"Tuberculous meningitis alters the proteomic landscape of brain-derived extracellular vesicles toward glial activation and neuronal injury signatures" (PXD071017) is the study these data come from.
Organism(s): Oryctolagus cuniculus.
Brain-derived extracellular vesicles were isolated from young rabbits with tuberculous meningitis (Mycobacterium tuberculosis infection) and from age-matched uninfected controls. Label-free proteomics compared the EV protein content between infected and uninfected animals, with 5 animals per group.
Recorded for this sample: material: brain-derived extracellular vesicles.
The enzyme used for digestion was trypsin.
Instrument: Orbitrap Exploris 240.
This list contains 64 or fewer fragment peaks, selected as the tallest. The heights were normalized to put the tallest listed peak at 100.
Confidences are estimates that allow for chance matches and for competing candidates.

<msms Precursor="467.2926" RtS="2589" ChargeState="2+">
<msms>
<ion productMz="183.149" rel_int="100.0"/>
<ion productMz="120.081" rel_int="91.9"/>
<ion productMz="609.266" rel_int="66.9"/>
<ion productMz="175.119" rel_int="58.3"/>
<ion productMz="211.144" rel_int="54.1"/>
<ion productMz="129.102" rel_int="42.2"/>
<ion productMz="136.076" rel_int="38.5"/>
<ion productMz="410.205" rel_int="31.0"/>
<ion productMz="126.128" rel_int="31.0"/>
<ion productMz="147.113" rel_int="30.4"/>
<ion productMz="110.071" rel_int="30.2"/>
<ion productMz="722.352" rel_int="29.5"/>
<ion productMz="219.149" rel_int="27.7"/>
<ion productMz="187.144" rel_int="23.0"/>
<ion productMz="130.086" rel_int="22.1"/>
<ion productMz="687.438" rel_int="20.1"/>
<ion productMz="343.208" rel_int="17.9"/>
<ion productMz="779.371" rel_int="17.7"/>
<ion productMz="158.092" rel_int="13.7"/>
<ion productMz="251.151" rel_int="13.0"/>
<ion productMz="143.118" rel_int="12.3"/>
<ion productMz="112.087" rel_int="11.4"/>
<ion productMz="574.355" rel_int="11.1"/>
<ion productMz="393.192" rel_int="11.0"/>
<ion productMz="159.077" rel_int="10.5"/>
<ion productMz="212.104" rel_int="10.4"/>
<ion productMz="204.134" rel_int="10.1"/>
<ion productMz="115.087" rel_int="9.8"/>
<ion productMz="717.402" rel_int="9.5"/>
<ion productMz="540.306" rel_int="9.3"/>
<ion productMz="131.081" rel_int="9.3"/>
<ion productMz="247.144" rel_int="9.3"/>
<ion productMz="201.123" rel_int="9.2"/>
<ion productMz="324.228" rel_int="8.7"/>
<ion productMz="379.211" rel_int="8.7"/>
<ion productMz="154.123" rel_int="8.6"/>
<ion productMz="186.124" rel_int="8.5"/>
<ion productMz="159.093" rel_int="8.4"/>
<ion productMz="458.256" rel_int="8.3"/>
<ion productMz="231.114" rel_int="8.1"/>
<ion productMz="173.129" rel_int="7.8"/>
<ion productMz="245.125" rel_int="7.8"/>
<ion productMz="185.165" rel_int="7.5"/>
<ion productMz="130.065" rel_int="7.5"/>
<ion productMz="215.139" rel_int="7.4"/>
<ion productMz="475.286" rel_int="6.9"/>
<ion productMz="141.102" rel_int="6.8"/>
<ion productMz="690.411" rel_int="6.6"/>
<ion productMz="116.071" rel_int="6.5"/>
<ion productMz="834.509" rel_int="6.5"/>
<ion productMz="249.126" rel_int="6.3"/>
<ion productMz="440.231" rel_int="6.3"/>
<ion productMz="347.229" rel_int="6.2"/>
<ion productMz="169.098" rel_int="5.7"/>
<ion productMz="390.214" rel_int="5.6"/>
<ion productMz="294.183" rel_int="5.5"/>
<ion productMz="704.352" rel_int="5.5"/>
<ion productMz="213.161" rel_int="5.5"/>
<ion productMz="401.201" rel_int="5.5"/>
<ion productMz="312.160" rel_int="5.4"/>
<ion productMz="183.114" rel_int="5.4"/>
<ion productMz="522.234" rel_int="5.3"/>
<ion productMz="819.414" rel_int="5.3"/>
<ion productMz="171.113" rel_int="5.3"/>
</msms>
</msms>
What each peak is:
147.113: y1
347.229: y3
475.286: y4
574.355: y5
687.438: y6
834.509: y7
247.144: b2
129.102: y1-H2O
130.086: y1-NH3
458.256: y4-NH3
219.149: a2
120.081: imm F
Best hit: VFLVQTVK (very high, 99%)
Chemical formula: C45H76N10O11 | Calculated monoisotopic mass: 932.5695 Da | Error: +1.2 ppm | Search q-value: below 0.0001 | Order not fixed by the main ion series: T6-V7